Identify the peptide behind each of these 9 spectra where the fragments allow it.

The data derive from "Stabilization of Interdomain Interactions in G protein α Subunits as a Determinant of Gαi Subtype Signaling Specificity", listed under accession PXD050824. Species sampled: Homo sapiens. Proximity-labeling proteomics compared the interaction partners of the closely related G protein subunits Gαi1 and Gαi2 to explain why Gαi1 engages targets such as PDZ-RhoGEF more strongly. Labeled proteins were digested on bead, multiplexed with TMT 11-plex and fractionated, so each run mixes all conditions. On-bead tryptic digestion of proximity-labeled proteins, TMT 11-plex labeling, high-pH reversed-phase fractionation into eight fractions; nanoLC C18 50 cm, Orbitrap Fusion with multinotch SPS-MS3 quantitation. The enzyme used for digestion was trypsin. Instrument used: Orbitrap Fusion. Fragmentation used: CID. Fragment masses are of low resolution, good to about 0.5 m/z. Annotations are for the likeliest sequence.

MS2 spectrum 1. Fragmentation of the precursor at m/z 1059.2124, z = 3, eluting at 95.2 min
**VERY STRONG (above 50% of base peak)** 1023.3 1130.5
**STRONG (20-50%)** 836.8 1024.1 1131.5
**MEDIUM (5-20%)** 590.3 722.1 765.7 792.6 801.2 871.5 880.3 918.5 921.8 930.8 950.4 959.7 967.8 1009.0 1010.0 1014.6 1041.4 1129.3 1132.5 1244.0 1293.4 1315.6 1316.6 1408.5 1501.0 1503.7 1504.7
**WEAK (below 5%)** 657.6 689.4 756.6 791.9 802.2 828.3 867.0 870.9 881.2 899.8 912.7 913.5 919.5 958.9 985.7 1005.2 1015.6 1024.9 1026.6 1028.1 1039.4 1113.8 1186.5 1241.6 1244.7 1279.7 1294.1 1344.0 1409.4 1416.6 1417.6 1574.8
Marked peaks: 590.3: y5, 689.4: y6 +V, 918.5: y8 +ND, 1130.5: y10 +PD, 1315.6: y12 +GQ, 1416.6: y13 +T, 1503.7: y14 +S, 1574.8: y15 +A, 867.0: y17²⁺ +SA, 985.7: b5, 765.7: b10²⁺, 801.2: b11²⁺ +A, 836.8: b12²⁺ +A, 880.3: b13²⁺ +S, 959.7: b15²⁺ +TG, 1023.3: b16²⁺ +Q, 1244.0: b20²⁺, 1408.5: b23²⁺ +VTE, 967.8: b5-H2O, 1014.6: b16-H2O²⁺, 919.5: y8 iso1, 1131.5: y10 iso1, 1316.6: y12 iso1, 1417.6: y13 iso1, 1504.7: y14 iso1
Suggested sequence: [TMT6plex]-K[TMT6plex]EGVILTN[Deamidated]ESAASTGQPDNDVTEGQR 55%; [TMT6plex]-K[TMT6plex]EGVILTNESAASTGQPDNDVTEGQR as its M+1 isotope 35%
Protein match: RNA cytosine C(5)-methyltransferase NSUN2 (NSUN2, Q08J23)

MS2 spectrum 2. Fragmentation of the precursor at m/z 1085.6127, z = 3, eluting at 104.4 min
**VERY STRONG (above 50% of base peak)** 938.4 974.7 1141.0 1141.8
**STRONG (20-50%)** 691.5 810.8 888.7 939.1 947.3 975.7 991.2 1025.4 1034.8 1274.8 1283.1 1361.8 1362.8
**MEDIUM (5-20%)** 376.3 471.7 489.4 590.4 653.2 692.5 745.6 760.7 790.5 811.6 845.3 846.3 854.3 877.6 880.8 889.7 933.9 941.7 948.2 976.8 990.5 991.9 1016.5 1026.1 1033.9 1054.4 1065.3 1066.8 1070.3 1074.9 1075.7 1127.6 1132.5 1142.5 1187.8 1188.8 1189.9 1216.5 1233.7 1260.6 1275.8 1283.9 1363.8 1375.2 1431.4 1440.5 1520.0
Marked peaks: 376.3: y1 +K[TMT6plex], 489.4: y2 +I, 590.4: y3 +T, 691.5: y4 +T, 790.5: y5 +V, 877.6: y6 +S, 974.7: y7 +P, 1187.8: y9 +VN, 1274.8: y10 +S, 1361.8: y11 +S, 990.5: y24³⁺, 745.6: b3 +[TMT6plex]-GK[TMT6plex]T, 941.7: b5 +PV, 1520.0: b10, 760.7: b10²⁺, 810.8: b11²⁺ +T, 854.3: b12²⁺ +S, 947.3: b14²⁺ +SV, 991.2: b15²⁺ +S, 1034.8: b16²⁺ +S, 1141.0: b18²⁺ +VN, 1283.1: b21²⁺ +PSV, 1440.5: b24²⁺ +TTI, 1431.4: b24-H2O²⁺, 1188.8: a7, 1362.8: a9, 692.5: y4 iso1, 975.7: y7 iso1, 1275.8: y10 iso1
Suggested sequence: [TMT6plex]-GK[TMT6plex]TPVFQSSQ[Deamidated]TSSVSSVNPSVTTIK[TMT6plex] 35%; [TMT6plex]-GK[TMT6plex]TPVFQSSQTSSVSSVNPSVTTIK[TMT6plex] as its M+1 isotope 30%; [TMT6plex]-GK[TMT6plex]TPVFQ[Deamidated]SSQTSSVSSVNPSVTTIK[TMT6plex] 25%
Protein match: Golgin subfamily A member 5 (GOLGA5, Q8TBA6)

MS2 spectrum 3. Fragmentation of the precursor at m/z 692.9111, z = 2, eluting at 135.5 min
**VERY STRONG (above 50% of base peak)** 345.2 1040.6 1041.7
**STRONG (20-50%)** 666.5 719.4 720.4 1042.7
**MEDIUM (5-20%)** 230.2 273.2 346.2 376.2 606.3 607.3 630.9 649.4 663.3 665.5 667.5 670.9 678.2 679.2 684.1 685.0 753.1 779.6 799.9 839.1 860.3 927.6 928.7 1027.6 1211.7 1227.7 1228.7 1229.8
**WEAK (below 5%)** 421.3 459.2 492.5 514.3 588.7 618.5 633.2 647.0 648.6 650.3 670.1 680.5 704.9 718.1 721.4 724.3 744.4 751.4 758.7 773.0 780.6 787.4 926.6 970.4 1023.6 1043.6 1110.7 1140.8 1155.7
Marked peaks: 666.5: y6, 779.6: y7 +L, 926.6: y8 +F, 1040.6: y9 +N, 345.2: b1 +[TMT6plex]-N[Deamidated], 459.2: b2 +N, 606.3: b3 +F, 719.4: b4 +L, 649.4: y6-NH3, 1023.6: y9-NH3, 684.1: parent-H2O²⁺, 720.4: b4 iso1
Suggested sequence: [TMT6plex]-N[Deamidated]NFLPPIIAR 50%

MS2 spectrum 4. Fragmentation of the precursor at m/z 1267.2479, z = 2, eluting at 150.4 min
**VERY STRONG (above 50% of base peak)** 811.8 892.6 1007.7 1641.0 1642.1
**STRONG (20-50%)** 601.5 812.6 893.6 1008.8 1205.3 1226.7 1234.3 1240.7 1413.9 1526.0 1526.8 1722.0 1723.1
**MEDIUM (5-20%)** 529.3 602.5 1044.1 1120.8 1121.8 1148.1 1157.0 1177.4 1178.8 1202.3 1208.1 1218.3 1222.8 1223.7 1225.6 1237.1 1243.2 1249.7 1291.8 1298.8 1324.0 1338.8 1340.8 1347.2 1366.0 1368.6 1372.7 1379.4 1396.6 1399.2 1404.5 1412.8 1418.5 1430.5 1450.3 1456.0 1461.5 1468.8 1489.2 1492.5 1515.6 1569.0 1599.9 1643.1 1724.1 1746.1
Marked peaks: 601.5: y3 +PQK[TMT6plex], 811.8: y5 +PL, 1007.7: y7 +PV, 1120.8: y8 +L, 1641.0: y12, 529.3: b3 +[TMT6plex]-VSI, 892.6: b6 +TFD, 1249.7: b9 +PFL, 1412.8: b10 +Y, 1526.0: b11 +L, 1722.0: b13 +PV, 812.6: y5 iso1, 893.6: b6 iso1, 1008.8: y7 iso1, 1121.8: y8 iso1, 1642.1: y12 iso1, 1723.1: b13 iso1
Suggested sequence: [TMT6plex]-VSITFDPFLYLPVPLPQK[TMT6plex] as its M+1 isotope 90%
Modified residues: a TMT 6/10/11-plex tag on the N-terminus and a TMT 6/10/11-plex tag on K18; Protein match: Ubiquitin carboxyl-terminal hydrolase 19 (USP19, O94966)

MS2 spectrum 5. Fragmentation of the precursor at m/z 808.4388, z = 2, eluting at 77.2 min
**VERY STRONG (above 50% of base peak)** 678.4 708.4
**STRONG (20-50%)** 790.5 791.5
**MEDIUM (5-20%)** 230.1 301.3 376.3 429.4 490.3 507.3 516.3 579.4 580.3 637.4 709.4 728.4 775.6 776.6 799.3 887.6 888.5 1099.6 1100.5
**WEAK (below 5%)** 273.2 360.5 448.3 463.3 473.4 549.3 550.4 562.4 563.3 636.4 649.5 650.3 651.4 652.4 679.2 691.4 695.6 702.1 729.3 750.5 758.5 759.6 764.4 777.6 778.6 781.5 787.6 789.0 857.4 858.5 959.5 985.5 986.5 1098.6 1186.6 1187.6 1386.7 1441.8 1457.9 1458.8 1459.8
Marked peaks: 758.5: y8, 887.6: y9 +E, 1099.6: y11 +PD, 1186.6: y12 +S, 301.3: b1 +[TMT6plex]-A, 429.4: b2 +Q, 516.3: b3 +S, 728.4: b5 +PD, 857.4: b6 +E, 1098.6: b9 +GAL, 273.2: a1, 729.3: b5 iso1, 1100.5: y11 iso1, 1187.6: y12 iso1
Suggested sequence: [TMT6plex]-AQSPDEGALVTAAR as its M+1 isotope 80%

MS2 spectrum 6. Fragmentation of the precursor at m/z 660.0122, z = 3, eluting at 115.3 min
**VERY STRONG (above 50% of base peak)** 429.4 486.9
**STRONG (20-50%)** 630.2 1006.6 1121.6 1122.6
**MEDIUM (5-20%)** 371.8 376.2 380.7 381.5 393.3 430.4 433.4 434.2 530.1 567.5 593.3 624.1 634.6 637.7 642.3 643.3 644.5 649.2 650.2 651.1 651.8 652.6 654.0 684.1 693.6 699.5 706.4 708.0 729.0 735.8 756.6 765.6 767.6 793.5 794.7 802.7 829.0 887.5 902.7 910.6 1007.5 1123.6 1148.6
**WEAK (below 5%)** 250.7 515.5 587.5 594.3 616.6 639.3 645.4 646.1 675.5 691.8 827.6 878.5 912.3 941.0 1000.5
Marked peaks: 393.3: y3 +AFR, 593.3: y5 +AE, 706.4: y6 +L, 878.5: y8 +TA, 1006.6: y10 +GA, 1121.6: y11 +D, 250.7: b2²⁺ +[TMT6plex]-NR, 371.8: b4²⁺ +LE, 429.4: b5²⁺ +N[Deamidated], 486.9: b6²⁺ +D, 515.5: b7²⁺ +G, 693.6: b11²⁺, 729.0: b12²⁺ +A, 793.5: b13²⁺ +E, 829.0: b14²⁺ +A, 902.7: b15²⁺ +F, 376.2: y3-NH3, 654.0: parent-H2O³⁺, 594.3: y5 iso1, 1007.5: y10 iso1, 1122.6: y11 iso1
Suggested sequence: [TMT6plex]-NRLEN[Deamidated]DGATALAEAFR 95%
Modified residues: a TMT 6/10/11-plex tag on the N-terminus and deamidation on N5; Mass error: +1.5 ppm; Protein match: Ran GTPase-activating protein 1 (RANGAP1, P46060)

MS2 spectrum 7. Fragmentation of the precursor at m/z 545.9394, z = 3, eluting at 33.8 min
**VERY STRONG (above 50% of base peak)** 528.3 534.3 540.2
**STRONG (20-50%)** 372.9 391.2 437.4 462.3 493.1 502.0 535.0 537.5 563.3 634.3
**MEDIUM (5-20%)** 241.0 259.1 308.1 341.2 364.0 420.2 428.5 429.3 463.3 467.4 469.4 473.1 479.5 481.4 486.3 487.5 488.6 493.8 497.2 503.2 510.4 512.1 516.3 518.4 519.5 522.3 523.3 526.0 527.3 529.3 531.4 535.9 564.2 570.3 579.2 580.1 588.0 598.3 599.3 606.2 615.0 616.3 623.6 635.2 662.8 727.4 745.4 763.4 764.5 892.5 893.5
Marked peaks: 391.2: y3 +SER, 462.3: y4 +A, 563.3: y5 +T, 634.3: y6 +A, 763.4: y7 +E, 892.5: y8 +E, 486.3: b2 +QK[TMT6plex], 372.9: b4²⁺ +EE, 437.4: b5²⁺ +E, 502.0: b6²⁺ +E, 537.5: b7²⁺ +A, 588.0: b8²⁺ +T, 623.6: b9²⁺ +A, 598.3: b3-NH3, 727.4: b4-NH3, 528.3: b7-H2O²⁺, 540.2: parent-H2O³⁺, 463.3: y4 iso1, 564.2: y5 iso1, 635.2: y6 iso1, 764.5: y7 iso1
Suggested sequence: QK[TMT6plex]EEEEATASER 99%
Modified residues: a TMT 6/10/11-plex tag on K2; Mass error: +0.8 ppm; Protein match: G patch domain-containing protein 4 (GPATCH4, Q5T3I0)

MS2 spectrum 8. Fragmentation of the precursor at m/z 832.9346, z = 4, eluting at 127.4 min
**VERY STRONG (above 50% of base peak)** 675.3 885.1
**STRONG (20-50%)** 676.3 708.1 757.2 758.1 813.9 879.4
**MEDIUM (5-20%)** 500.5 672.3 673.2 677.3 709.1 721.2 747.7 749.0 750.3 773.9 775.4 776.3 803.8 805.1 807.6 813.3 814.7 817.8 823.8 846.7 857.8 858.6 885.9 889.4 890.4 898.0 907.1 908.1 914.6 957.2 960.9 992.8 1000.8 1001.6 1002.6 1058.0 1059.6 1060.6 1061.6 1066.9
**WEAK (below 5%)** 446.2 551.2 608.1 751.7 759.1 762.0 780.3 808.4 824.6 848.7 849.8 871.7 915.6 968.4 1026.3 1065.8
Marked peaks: 675.3: y5, 889.4: y7 +VD, 1059.6: y9 +GI, 907.1: y16²⁺, 672.3: b8²⁺, 708.1: b9²⁺ +A, 813.9: b11²⁺ +VL, 857.8: b12²⁺ +S, 813.3: b19³⁺, 676.3: y5 iso1
Suggested sequence: [TMT6plex]-K[TMT6plex]EGLLTNEAVLSPGMMHGIVDPENC[Carbamidomethyl]R as its M+3 isotope 99%
Modified residues: a TMT 6/10/11-plex tag on the N-terminus, a TMT 6/10/11-plex tag on K1 and carbamidomethylation on C25; Protein match: Microtubule-actin cross-linking factor 1, isoforms 1/2/3/4/5 (MACF1, Q9UPN3)

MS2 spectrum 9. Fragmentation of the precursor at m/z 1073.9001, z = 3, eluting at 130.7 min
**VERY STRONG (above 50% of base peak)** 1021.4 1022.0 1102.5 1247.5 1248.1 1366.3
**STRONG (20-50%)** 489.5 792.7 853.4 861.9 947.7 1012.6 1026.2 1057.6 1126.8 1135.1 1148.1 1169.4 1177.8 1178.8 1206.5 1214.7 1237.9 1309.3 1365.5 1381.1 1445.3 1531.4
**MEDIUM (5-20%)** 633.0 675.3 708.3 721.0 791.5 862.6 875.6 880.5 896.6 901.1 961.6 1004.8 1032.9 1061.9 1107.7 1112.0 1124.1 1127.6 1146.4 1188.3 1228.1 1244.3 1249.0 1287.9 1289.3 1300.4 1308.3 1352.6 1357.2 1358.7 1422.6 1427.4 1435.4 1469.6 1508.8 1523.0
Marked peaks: 489.5: y2 +LK[TMT6plex], 1177.8: y8, 875.6: y11²⁺ +QSK[TMT6plex], 1352.6: y20²⁺, 1381.1: y21²⁺ +G, 1445.3: y22²⁺ +Q, 791.5: b6, 1022.0: b15²⁺, 1135.1: b17²⁺ +PE, 1366.3: b21²⁺, 1422.6: b22²⁺ +L
Suggested sequence: [TMT6plex]-TQGSSTSWFGSN[Deamidated]QSK[TMT6plex]PEFTVDLK[TMT6plex] 75%; [TMT6plex]-TQGSSTSWFGSNQ[Deamidated]SK[TMT6plex]PEFTVDLK[TMT6plex] 15%; [TMT6plex]-TQ[Deamidated]GSSTSWFGSNQSK[TMT6plex]PEFTVDLK[TMT6plex] 5%
Positional isomers that this scan does not fully resolve.
Protein match: Rho GTPase-activating protein 12 (ARHGAP12, Q8IWW6)